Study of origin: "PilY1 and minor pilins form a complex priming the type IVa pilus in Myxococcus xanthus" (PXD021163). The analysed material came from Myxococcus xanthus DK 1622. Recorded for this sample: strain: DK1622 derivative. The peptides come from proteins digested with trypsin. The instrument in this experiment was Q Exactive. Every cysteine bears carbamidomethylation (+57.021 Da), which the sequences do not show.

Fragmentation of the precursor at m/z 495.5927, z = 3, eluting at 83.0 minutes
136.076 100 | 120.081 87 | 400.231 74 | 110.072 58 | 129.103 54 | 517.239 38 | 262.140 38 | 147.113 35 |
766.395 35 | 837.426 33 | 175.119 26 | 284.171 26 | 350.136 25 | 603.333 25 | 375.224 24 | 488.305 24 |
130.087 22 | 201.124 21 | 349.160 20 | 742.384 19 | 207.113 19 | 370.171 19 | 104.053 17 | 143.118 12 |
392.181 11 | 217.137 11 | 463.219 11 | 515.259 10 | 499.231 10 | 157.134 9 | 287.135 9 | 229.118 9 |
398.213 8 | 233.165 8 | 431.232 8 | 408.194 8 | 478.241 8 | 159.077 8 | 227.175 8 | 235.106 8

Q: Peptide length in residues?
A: Residue count: 14.

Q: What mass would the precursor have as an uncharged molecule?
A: It is 1483.756 Da, since (m/z − 1.00728) × 3 gives that value.

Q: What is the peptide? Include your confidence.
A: TGGATFLAYDLIDK [firm]

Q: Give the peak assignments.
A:
120.08,F immonium
129.10,y1-H2O
130.09,y1-NH3
136.08,Y immonium
147.11,y1
159.08,b2
201.12,internal DL-CO
207.11,internal AY-CO
227.18,internal LI
229.12,internal DL
235.11,internal AY
262.14,y2
287.14,b4
350.14,internal AYD
370.17,b5-H2O
375.22,y3
392.18,internal YDL
463.22,internal LAYD
488.31,y4
517.24,b6-H2O
603.33,y5
766.40,y6

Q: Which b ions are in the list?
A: b2 and b4.

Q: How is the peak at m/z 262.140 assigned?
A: m/z 262.140 = y2; the last 2 residues (DK), charge 1+.